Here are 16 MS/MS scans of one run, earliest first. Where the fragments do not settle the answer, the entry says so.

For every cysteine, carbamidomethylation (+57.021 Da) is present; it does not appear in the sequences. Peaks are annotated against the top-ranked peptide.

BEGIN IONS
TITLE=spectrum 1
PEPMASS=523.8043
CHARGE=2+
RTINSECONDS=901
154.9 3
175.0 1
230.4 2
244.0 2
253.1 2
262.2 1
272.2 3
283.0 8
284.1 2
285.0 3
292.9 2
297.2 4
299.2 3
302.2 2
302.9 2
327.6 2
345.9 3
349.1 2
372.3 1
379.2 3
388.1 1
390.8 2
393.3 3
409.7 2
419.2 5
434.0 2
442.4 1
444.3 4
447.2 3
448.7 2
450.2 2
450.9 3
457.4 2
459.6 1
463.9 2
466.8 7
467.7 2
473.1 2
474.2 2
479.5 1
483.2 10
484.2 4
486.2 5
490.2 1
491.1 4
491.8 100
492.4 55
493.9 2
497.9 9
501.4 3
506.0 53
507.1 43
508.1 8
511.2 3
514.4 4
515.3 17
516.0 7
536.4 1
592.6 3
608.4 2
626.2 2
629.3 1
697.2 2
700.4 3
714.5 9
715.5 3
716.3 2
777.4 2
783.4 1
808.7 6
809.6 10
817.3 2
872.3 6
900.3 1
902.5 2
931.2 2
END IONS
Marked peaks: no ion series assigned
Candidate sequences: not identified

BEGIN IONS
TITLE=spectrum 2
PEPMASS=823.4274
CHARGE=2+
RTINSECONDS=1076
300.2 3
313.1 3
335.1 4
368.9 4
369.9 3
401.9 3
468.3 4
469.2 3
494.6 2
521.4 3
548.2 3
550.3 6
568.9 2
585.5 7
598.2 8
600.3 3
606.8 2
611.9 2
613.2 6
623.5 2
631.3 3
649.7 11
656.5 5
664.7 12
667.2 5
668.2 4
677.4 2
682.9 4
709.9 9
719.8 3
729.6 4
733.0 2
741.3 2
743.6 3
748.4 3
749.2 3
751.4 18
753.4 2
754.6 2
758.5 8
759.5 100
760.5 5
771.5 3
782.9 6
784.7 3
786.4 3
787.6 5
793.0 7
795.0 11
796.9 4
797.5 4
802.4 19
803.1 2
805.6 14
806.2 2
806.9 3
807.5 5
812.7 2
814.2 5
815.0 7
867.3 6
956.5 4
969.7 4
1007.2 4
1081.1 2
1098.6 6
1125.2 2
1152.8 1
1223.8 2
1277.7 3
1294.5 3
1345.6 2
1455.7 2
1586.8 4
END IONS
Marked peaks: no ion series assigned
Candidate sequences: no peptide assigned

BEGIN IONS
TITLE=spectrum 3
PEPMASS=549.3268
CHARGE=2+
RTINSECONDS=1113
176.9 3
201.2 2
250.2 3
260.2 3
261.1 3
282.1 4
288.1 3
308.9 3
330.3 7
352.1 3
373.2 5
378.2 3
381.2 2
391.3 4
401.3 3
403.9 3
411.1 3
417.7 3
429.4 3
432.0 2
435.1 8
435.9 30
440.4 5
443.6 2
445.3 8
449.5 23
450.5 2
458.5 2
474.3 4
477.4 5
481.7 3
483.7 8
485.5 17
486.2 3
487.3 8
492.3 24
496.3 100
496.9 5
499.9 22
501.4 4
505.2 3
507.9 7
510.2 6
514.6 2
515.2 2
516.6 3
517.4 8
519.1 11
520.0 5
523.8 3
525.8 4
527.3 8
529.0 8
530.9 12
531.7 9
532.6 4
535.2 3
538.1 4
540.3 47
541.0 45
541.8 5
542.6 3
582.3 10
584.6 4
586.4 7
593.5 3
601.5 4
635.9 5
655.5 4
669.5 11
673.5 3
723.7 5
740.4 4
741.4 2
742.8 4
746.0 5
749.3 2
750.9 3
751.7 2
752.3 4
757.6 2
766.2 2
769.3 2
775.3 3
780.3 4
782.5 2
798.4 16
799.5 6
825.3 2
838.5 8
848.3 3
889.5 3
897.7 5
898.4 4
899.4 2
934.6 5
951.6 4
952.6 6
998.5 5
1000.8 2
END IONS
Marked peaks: [(260.2, "y2"), (582.3, "y5"), (669.5, "y6"), (798.4, "y7"), (449.5, "y8 2+"), (998.5, "y9"), (499.9, "y9 2+"), (201.2, "b2"), (429.4, "b4"), (838.5, "b8"), (951.6, "b9"), (934.6, "b9-NH3"), (401.3, "a4"), (540.3, "p-H2O 2+"), (799.5, "y7 13C")]
Candidate sequences: {"VTVESGHKLK": "good"}

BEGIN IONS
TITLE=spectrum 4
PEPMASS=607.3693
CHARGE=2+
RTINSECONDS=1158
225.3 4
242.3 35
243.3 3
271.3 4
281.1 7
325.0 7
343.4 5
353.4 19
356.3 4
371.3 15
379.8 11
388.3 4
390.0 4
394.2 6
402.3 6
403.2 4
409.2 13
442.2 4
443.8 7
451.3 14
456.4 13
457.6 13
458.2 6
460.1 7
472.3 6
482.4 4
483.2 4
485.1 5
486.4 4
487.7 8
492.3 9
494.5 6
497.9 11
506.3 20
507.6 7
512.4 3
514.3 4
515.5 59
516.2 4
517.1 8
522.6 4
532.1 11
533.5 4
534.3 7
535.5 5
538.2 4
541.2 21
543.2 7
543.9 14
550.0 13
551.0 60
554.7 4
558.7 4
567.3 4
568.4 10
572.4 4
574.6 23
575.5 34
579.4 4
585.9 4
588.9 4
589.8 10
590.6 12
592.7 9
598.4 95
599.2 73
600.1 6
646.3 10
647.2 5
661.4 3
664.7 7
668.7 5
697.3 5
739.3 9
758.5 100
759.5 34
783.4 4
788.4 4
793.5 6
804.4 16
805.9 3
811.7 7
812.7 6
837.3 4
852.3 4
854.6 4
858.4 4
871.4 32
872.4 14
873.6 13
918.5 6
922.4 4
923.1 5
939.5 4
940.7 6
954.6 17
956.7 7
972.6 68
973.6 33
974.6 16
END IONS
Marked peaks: [(661.4, "y5"), (758.5, "y6"), (379.8, "y6 2+"), (871.4, "y7"), (972.6, "y8"), (551.0, "y9 2+"), (242.3, "b2"), (456.4, "b4"), (954.6, "y8-H2O"), (225.3, "b2-NH3"), (793.5, "b7-H2O"), (598.4, "p-H2O 2+"), (759.5, "y6 13C"), (872.4, "y7 13C"), (973.6, "y8 13C")]
Candidate sequences: {"IKTLPEEKQK": "firm"}

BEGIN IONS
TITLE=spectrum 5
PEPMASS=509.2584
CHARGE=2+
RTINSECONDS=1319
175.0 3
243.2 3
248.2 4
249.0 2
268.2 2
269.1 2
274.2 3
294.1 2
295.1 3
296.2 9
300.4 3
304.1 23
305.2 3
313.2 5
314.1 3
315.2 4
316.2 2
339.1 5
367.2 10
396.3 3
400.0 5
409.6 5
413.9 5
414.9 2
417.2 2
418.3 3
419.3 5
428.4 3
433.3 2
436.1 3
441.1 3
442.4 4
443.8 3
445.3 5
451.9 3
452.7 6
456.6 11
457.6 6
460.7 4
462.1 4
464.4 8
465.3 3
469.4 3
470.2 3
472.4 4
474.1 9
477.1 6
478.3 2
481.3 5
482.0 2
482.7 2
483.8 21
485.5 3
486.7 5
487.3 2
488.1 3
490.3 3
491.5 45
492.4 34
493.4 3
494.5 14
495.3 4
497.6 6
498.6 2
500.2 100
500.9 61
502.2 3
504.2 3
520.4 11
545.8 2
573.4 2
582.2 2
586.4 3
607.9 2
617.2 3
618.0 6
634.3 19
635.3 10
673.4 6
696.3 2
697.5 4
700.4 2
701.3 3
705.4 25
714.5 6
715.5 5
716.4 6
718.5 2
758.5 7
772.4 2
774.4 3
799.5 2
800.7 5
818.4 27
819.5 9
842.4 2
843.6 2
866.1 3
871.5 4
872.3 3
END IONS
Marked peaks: [(304.1, "y2"), (419.3, "y3"), (520.4, "y4"), (634.3, "y5"), (705.4, "y6"), (818.4, "y7"), (313.2, "b3"), (871.5, "y8-H2O"), (296.2, "b3-NH3"), (367.2, "b4-NH3"), (481.3, "b5-NH3"), (500.2, "p-H2O 2+"), (635.3, "y5 13C"), (819.5, "y7 13C")]
Candidate sequences: {"QALANTDER": "firm"}

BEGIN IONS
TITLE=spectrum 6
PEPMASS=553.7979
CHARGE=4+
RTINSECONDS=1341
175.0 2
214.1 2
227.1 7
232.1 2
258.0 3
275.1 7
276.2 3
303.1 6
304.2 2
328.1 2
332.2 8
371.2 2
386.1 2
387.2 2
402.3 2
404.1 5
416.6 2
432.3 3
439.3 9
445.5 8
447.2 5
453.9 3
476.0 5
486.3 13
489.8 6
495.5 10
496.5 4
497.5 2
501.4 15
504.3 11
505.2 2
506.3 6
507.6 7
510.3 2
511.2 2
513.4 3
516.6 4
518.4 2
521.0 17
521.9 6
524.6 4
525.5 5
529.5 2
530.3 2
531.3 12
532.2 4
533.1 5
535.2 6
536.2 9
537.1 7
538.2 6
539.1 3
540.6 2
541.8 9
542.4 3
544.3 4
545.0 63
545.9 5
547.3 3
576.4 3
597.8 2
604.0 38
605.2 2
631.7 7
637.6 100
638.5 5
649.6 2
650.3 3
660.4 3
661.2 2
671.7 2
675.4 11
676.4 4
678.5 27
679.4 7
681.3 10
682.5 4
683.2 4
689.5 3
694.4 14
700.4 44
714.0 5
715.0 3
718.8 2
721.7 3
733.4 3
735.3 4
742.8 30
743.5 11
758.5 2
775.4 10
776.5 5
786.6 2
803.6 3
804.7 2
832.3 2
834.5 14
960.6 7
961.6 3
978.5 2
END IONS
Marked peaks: [(175.0, "y1"), (547.3, "y5"), (604.0, "y6"), (735.3, "y7"), (214.1, "b2"), (675.4, "b14 2+"), (605.2, "y6 13C")]
Candidate sequences: {"VNNPATGEIIGSVPKMGAAETR": "good"}

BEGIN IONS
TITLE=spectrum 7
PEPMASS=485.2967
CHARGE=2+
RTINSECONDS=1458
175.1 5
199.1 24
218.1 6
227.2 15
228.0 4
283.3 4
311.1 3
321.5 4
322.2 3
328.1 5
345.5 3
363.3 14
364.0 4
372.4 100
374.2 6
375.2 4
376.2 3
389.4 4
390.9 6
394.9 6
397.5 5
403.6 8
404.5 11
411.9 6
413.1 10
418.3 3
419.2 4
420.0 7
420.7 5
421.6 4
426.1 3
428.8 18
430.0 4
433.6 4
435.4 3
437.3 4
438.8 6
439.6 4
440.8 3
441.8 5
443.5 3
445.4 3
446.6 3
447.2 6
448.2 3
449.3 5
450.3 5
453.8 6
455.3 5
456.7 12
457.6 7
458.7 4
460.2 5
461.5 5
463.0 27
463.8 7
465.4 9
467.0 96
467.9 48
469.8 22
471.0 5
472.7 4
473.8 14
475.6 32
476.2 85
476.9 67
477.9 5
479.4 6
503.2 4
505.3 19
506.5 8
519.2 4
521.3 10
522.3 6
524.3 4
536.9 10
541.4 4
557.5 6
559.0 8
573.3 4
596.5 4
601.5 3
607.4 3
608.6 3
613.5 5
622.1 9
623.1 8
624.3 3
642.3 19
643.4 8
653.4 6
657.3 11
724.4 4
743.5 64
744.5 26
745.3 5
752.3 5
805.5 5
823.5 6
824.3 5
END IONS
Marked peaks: [(218.1, "y2"), (418.3, "y4"), (505.3, "y5"), (642.3, "y6"), (743.5, "y7"), (372.4, "y7 2+"), (428.8, "y8 2+"), (227.2, "b2"), (465.4, "b4"), (823.5, "b8"), (624.3, "y6-H2O"), (363.3, "y7-H2O 2+"), (447.2, "b4-H2O"), (805.5, "b8-H2O"), (199.1, "a2"), (476.2, "p-H2O 2+"), (506.5, "y5 13C"), (643.4, "y6 13C"), (744.5, "y7 13C")]
Candidate sequences: {"LLTHSSLAK": "good"}

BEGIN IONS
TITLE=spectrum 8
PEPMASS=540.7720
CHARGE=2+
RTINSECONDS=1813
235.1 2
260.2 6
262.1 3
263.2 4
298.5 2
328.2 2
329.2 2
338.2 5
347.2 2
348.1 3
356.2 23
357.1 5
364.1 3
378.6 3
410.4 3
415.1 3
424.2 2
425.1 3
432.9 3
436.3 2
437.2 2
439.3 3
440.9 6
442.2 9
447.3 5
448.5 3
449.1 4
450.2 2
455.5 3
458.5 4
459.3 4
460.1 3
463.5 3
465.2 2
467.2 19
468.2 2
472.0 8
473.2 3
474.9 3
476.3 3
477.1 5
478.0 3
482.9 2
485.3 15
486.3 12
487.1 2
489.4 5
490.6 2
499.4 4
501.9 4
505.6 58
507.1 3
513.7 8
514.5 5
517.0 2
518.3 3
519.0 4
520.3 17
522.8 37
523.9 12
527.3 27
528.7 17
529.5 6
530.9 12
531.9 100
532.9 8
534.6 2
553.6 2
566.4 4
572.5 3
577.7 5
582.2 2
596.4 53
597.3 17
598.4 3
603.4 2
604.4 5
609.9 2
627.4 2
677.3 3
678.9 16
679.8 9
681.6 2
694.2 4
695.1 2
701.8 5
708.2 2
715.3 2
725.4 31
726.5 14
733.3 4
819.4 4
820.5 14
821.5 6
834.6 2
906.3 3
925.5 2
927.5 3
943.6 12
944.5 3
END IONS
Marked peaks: no ion series assigned
Candidate sequences: no reliable match

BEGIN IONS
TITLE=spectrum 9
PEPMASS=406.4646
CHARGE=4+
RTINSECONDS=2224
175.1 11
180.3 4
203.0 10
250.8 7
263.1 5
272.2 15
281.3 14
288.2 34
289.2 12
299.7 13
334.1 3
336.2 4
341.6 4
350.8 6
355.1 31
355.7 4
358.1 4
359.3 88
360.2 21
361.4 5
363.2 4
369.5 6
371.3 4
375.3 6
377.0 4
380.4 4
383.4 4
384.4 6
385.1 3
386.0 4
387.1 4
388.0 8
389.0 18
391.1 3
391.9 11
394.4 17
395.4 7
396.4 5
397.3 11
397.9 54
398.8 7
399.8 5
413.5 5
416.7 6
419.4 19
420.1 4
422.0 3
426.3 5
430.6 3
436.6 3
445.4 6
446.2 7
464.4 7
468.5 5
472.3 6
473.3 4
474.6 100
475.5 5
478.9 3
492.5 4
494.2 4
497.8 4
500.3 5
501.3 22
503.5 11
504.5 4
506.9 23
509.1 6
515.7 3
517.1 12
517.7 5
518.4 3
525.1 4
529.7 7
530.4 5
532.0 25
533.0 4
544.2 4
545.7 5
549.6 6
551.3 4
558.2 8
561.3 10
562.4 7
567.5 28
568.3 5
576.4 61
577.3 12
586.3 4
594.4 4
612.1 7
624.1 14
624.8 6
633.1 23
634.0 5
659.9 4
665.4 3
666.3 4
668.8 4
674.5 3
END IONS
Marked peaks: [(288.2, "y2"), (359.3, "y3"), (472.3, "y4"), (532.0, "y9 2+"), (355.1, "y9 3+"), (503.5, "y13 3+"), (203.0, "b2"), (446.2, "b4"), (561.3, "b5"), (281.3, "b5 2+"), (576.4, "b10 2+"), (633.1, "b11 2+"), (567.5, "b10-H2O 2+"), (175.1, "y1 or a2"), (272.2, "b3-H2O or b5-H2O 2+"), (474.6, "y12 3+ or y8-H2O 2+"), (360.2, "y3 13C")]
Candidate sequences: {"DSSRDPDKSYLALR": "good"}

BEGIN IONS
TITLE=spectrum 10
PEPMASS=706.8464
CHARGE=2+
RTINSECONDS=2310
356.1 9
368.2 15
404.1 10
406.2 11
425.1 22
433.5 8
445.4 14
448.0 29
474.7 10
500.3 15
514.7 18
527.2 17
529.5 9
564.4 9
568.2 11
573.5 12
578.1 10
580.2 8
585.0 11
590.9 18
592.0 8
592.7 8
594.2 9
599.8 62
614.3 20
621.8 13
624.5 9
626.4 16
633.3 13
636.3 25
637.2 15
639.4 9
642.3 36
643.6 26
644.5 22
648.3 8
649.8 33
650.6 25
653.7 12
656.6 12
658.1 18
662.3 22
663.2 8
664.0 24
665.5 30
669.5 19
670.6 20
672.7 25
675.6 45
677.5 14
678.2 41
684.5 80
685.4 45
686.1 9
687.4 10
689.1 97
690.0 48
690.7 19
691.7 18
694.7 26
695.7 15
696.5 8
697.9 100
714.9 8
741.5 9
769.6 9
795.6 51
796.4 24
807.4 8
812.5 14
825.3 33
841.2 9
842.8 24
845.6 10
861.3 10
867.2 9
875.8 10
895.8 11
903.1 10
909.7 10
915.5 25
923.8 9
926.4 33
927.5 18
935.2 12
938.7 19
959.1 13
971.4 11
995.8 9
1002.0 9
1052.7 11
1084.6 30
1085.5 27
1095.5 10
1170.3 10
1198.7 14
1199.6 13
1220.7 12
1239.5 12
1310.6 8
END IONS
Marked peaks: [(678.2, "y6"), (825.3, "y7"), (926.4, "y8"), (1084.6, "y10"), (1198.7, "y11"), (599.8, "y11 2+"), (368.2, "b4-H2O"), (697.9, "p-H2O 2+"), (927.5, "y8 13C"), (1199.6, "y11 13C")]
Candidate sequences: {"LTNGTTFDSSVDR": "fair"}

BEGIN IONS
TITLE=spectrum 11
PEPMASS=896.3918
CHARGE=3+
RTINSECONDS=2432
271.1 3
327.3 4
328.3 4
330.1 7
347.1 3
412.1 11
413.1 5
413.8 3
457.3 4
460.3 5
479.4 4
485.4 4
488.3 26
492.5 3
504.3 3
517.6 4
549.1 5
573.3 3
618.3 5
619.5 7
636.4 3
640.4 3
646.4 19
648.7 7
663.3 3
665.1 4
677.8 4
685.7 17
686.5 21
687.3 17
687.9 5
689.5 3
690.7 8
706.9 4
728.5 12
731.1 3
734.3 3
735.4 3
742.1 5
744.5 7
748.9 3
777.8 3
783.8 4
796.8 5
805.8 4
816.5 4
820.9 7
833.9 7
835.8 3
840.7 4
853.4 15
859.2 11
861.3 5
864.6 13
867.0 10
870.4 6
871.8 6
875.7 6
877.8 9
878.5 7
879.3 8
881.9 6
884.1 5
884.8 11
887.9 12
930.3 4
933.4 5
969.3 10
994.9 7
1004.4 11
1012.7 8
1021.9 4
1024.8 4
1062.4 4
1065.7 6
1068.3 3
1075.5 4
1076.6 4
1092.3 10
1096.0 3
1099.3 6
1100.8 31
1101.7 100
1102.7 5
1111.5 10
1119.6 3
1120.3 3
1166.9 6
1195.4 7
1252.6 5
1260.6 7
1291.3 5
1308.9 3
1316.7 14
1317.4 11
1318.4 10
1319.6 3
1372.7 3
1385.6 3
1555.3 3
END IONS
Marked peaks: [(646.4, "y6"), (1100.8, "y21 2+"), (488.3, "b5"), (728.5, "b14 2+")]
Candidate sequences: {"LADGMPACTGCHSPNGEGNDPAAYPK": "tentative"}

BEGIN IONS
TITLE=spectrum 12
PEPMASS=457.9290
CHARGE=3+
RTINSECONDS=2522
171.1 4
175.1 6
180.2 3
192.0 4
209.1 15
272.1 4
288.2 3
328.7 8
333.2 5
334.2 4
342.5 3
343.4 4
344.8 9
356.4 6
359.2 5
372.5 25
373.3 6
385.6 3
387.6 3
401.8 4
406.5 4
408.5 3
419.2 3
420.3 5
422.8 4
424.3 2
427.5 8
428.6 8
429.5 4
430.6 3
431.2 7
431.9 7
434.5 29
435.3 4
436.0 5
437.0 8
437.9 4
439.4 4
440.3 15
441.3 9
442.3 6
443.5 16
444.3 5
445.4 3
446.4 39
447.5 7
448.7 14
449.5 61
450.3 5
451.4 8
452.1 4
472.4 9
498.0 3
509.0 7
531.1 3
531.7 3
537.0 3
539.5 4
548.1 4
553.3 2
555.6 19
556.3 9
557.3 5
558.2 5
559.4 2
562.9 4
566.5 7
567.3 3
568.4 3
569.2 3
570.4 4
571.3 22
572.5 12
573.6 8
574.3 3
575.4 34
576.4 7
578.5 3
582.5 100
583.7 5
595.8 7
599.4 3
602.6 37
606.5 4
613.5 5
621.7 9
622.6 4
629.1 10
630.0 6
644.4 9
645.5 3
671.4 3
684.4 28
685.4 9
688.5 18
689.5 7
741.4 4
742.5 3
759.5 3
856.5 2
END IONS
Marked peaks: [(333.2, "y2"), (575.4, "y4"), (688.5, "y5"), (344.8, "y5 2+"), (582.5, "y9 2+"), (434.5, "y10 3+"), (209.1, "b2"), (571.3, "b5"), (684.4, "b6"), (576.4, "y4 13C"), (685.4, "b6 13C"), (689.5, "y5 13C")]
Candidate sequences: {"AHFTNILNKWK": "good"}

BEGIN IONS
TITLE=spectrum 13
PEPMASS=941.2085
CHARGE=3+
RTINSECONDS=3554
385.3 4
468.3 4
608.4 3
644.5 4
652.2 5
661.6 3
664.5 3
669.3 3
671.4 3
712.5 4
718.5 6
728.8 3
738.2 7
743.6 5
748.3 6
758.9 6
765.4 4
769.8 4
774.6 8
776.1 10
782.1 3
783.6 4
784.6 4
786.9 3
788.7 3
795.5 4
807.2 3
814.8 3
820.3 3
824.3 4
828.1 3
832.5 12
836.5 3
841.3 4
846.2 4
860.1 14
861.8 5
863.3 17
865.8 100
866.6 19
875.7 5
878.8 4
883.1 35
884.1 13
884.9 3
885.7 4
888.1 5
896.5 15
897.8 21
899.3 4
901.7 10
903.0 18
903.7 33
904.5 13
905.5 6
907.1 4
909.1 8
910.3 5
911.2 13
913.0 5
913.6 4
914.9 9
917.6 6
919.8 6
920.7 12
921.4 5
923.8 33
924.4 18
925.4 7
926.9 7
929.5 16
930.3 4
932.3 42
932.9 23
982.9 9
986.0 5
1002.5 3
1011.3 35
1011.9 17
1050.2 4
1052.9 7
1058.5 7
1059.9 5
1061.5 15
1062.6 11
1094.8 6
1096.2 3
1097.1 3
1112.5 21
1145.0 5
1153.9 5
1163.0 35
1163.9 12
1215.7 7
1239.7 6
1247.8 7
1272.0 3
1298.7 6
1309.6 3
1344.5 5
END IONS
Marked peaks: [(932.3, "y18 2+"), (1011.3, "y20 2+"), (1061.5, "y21 2+"), (1112.5, "y22 2+"), (1163.0, "y23 2+"), (832.5, "y25 3+"), (865.8, "y26 3+"), (903.7, "y27 3+"), (385.3, "b4"), (920.7, "b19 2+"), (883.1, "b27 3+ or y17 2+"), (982.9, "y19 2+ or y9")]
Candidate sequences: {"ILTGITTTGTPHLGNYAGAIRPAIVASR": "good"}

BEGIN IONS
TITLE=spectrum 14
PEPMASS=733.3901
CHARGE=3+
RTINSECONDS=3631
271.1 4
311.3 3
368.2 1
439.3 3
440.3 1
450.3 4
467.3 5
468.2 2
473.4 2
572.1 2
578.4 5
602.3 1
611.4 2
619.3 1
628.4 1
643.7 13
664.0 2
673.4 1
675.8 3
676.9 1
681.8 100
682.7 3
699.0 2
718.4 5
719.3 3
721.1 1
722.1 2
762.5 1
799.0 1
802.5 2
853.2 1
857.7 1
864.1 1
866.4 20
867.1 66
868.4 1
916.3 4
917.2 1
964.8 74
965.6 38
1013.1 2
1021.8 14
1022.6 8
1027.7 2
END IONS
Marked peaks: [(866.4, "y15 2+"), (578.4, "y15 3+"), (916.3, "y16 2+"), (964.8, "y17 2+"), (643.7, "y17 3+"), (1021.8, "y18 2+"), (681.8, "y18 3+"), (271.1, "b3"), (467.3, "b5"), (450.3, "b5-NH3"), (439.3, "a5"), (468.2, "b5 13C")]
Candidate sequences: {"GVNPVPFETDRIAEAELNAR": "good"}

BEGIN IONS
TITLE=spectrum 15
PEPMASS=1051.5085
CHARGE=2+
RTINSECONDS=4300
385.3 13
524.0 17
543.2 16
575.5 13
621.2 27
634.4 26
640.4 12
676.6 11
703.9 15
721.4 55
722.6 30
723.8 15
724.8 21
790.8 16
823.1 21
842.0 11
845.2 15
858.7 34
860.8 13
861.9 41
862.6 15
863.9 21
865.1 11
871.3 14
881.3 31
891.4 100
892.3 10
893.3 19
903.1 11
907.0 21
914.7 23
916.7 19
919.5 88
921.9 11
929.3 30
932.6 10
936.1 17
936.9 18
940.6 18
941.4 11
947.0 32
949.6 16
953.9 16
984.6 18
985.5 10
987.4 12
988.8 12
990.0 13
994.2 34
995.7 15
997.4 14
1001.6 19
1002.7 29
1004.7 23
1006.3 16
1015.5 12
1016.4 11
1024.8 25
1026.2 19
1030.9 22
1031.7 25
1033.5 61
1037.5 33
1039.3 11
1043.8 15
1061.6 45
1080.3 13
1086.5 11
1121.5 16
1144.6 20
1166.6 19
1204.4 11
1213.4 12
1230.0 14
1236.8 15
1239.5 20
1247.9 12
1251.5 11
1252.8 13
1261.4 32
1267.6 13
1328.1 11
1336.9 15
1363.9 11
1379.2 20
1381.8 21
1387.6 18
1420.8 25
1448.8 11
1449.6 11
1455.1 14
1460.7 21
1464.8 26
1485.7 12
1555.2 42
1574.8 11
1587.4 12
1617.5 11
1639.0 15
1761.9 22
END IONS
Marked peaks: no ion series assigned
Candidate sequences: no peptide assigned

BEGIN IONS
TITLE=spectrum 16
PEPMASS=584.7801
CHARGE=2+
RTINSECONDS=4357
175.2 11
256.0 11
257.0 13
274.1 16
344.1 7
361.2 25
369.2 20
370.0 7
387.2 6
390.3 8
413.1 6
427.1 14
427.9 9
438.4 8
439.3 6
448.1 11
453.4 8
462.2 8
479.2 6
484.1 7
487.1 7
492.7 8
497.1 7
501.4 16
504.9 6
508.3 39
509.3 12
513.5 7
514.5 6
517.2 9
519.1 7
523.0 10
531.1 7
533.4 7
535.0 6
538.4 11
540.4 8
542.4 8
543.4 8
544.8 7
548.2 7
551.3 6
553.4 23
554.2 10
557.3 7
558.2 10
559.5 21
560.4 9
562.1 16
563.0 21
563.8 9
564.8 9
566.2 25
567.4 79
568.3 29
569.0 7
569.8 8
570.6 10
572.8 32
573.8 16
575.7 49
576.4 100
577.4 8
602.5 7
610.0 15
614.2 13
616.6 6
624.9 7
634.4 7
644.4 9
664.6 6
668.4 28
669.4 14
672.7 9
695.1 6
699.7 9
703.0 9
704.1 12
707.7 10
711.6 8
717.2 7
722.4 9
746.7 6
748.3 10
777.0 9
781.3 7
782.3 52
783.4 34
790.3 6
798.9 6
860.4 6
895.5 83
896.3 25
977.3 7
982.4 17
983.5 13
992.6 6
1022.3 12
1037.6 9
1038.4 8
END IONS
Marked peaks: [(175.2, "y1"), (361.2, "y2"), (508.3, "y3"), (668.4, "y4"), (782.3, "y5"), (895.5, "y6"), (982.4, "y7"), (274.1, "b2"), (387.2, "b3"), (501.4, "b4"), (369.2, "b3-H2O"), (790.3, "b6-H2O"), (575.7, "p-H2O 2+"), (370.0, "b3-H2O 13C"), (509.3, "y3 13C"), (669.4, "y4 13C"), (783.4, "y5 13C"), (896.3, "y6 13C"), (983.5, "y7 13C")]
Candidate sequences: {"WSLNCFWR": "firm"}

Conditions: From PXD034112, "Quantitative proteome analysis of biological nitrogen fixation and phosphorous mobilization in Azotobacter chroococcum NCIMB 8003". Recorded for this sample: organism: Azotobacter chroococcum; strain: NCIMB 8003; material: cells. Protein cleavage by trypsin. Recorded with CID fragmentation (instrument: Orbitrap Fusion). The fragment scans are low resolution (about ±0.5 m/z).